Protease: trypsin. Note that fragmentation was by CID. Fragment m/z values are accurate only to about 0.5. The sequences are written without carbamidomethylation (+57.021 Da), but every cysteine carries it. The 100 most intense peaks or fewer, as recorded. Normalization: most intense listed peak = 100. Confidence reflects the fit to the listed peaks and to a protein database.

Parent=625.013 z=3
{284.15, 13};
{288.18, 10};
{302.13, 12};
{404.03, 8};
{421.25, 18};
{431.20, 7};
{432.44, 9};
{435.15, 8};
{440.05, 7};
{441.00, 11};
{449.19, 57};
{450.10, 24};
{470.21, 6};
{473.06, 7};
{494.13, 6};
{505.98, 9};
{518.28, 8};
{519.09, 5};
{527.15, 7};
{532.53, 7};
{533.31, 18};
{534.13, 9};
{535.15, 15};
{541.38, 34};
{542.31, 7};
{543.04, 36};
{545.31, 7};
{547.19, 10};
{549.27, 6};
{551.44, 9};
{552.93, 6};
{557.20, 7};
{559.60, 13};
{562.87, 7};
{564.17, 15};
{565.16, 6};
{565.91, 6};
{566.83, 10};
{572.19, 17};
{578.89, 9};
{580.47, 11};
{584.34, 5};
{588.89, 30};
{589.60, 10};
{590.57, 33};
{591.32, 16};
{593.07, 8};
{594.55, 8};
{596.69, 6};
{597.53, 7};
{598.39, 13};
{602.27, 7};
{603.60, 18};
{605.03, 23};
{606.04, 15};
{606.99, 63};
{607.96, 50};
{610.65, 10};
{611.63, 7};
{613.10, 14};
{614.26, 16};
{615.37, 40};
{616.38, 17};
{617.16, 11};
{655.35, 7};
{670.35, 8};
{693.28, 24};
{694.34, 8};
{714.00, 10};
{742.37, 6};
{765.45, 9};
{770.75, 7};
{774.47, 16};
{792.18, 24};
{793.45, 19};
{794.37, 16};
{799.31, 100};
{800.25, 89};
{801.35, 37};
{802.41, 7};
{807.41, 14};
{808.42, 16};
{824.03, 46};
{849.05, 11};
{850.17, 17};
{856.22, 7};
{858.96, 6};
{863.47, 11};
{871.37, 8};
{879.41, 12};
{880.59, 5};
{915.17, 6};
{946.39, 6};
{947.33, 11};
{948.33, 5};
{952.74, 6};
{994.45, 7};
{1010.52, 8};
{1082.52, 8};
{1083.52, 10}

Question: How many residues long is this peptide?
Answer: 18 residues.

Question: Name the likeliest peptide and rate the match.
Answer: IIVSGGAPLAMAVEEFLR
Probability: 0.99

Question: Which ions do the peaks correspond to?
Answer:
- y2, 288.18
- y3, 435.15
- y4, 564.17
- y5, 693.28
- y6, 792.18
- y7, 863.47
- y8, 994.45
- y9^2+, 533.31
- y15^2+, 774.47
- y16^2+, 824.03
- b5, 470.21
- b6, 527.15
- b7, 598.39
- b9, 808.42
- b10, 879.41
- b11, 1010.52
- b11^2+, 505.98
- b12^2+, 541.38
- b13^2+, 590.57
- b14^2+, 655.35
- b16^2+, 793.45
- b17^2+, 850.17
- y4-NH3, 547.19
- y4 iso1, 565.16
- y5 iso1, 694.34

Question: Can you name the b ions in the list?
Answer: b5, b6, b7, b9, b10, b11, b12, b13, b14, b16 and b17.

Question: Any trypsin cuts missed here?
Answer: It has none.

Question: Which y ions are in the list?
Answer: y2, y3, y4, y5, y6, y7, y8, y9, y15 and y16.